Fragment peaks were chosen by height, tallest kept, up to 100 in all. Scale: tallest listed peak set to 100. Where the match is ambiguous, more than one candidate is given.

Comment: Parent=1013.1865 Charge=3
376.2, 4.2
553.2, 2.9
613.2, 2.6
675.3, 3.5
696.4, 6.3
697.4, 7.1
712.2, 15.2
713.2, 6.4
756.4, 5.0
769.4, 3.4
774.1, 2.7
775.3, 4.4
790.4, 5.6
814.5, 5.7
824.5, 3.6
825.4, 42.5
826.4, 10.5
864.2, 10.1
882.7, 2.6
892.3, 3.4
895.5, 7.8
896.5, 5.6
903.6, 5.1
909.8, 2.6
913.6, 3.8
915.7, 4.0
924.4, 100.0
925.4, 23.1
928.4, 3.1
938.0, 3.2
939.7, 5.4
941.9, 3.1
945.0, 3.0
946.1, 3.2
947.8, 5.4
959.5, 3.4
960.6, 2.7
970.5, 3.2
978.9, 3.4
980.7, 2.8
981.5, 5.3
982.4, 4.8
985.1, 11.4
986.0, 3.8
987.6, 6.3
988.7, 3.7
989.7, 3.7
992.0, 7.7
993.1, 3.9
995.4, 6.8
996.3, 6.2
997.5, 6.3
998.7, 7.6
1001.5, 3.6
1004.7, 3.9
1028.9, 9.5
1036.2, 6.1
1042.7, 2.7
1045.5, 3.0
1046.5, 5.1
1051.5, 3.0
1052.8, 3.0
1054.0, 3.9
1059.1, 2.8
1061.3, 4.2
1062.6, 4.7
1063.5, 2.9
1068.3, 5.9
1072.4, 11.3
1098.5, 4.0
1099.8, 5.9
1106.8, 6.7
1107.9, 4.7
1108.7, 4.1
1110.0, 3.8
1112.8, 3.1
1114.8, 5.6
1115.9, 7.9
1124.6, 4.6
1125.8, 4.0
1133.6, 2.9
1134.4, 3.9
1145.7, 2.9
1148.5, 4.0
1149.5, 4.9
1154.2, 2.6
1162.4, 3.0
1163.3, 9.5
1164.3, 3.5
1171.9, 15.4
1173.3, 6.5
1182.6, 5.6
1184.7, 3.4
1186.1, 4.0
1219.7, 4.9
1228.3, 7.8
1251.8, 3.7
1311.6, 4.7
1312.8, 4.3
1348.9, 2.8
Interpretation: C[+125.0477]LLQIQASSGENK[+229.1629]YSGTLDC[+125.0477]AK[+229.1629]
Confidence: confident, 99%
Modifications: N-ethylmaleimide on C1, a TMT 6/10/11-plex tag on K13, N-ethylmaleimide on C20 and a TMT 6/10/11-plex tag on K22
Calculated mass: 3036.5302 Da
Mass error: +2.5 ppm
Bonds covered: 10 of 21
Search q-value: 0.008
From protein: Mitochondrial carnitine/acylcarnitine carrier protein (Slc25a20, Q9Z2Z6)
Neutral mass: 3036.538 Da
Residues whose order the peaks leave open: C1-I5, G10-K13, S15-T17, D19-A21
Annotated peaks: 376.2: y(1), 696.4: b(5), 790.4: y(4), 824.5: b(6), 864.2: b(13)^2, 895.5: b(7), 896.5: b(7) M+1, 903.6: y(5), 985.1: y(13)^2, 1028.9: y(14)^2, 1072.4: y(15)^2, 1148.5: y(8), 1171.9: y(17)^2, 1311.6: y(9), 1312.8: y(9) M+1

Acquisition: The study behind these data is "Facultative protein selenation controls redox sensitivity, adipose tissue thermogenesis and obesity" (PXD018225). The origin of the sample is Mus musculus. The sample was digested using trypsin. Recorded with CID fragmentation (instrument: LTQ Orbitrap Velos). The fragment scans are low resolution (about ±0.5 m/z).